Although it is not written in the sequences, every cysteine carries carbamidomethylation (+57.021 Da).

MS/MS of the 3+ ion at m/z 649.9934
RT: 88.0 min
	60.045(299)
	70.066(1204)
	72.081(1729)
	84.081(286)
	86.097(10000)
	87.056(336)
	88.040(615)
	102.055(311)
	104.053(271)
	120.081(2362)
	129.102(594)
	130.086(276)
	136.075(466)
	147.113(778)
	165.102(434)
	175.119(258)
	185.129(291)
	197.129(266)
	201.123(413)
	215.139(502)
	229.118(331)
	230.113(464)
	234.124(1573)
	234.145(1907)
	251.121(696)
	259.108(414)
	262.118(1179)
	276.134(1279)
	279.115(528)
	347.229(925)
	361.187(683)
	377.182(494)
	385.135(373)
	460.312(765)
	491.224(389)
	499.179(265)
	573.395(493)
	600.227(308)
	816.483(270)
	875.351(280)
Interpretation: FQTGGPDGDLGSNEILLSK
Match probability: 99%
Mods: none | Formula: C84H134N22O31 | Calculated monoisotopic mass: 1946.9585 Da | Mass error: -0.1 ppm | From protein: NAD-specific glutamate dehydrogenase (CNAG_00879, J9VU39) | Protein positions: 729-747 | Taxon: Cryptococcus neoformans | Neutral mass: 1946.958 Da | Residues whose order the peaks leave open: F1-Q2, P6-D9, L10-S12, N13-E14
Peaks accounted for: 147.113 = y1 | 234.145 = y2 | 347.229 = y3 | 460.312 = y4 | 573.395 = y5 | 816.483 = y7 | 276.134 = b2 | 377.182 = b3 | 491.224 = b5 | 875.351 = b9 | 129.102 = y1-H2O | 130.086 = y1-NH3 | 259.108 = b2-NH3 | 201.123 = internal LS | 229.118 = internal DL | 230.113 = internal QT | 385.135 = internal PDGD | 60.045 = Imm-S | 70.066 = Imm-P | 84.081 = Imm-K-NH3 | 86.097 = Imm-L/I | 87.056 = Imm-N | 88.040 = Imm-D | 102.055 = Imm-E | 120.081 = Imm-F

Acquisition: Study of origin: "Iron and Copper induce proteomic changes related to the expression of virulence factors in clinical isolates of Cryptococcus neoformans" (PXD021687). organism=Cryptococcus neoformans VNI. Experimental condition: strain: clinical isolate 2807 (VNI); material: cytoplasmic protein extract of yeast cells; medium: minimal medium. The proteins had been digested by trypsin. Note that the instrument was Q Exactive HF.